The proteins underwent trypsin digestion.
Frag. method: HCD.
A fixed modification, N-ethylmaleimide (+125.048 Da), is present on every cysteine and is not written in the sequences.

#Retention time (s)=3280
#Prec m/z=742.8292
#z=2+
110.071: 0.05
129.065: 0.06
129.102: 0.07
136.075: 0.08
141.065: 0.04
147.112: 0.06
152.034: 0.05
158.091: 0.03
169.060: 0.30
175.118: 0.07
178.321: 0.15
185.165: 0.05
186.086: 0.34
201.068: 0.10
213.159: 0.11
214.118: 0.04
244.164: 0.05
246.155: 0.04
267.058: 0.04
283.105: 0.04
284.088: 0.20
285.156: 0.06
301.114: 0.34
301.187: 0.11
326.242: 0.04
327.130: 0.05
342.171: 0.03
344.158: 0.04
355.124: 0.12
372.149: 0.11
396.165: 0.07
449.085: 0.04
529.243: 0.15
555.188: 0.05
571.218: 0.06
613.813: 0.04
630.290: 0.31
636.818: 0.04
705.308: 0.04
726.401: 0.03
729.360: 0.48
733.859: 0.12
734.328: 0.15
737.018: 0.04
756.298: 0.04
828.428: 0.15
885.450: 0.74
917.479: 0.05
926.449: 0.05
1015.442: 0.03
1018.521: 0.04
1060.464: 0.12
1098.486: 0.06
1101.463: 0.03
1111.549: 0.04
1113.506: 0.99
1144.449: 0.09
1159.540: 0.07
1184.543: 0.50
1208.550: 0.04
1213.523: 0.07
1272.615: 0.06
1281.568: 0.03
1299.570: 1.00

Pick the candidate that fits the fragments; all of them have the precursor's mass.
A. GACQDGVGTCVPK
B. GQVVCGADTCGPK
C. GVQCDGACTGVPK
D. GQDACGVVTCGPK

D, which is GQDACGVVTCGPK.

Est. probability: 0.99
Explained peaks:
129.102,y1-H2O
147.112,y1
158.091,a2
169.060,b2-NH3
186.086,b2
244.164,y2
283.105,b3-H2O
284.088,b3-NH3
301.114,b3
301.187,y3
344.158,a4
355.124,b4-NH3
372.149,b4
529.243,y4
630.290,y5
705.308,y12-H2O(2+)
729.360,y6
756.298,b7
828.428,y7
885.450,y8
1113.506,y9
1184.543,y10
1281.568,y11-H2O
1299.570,y11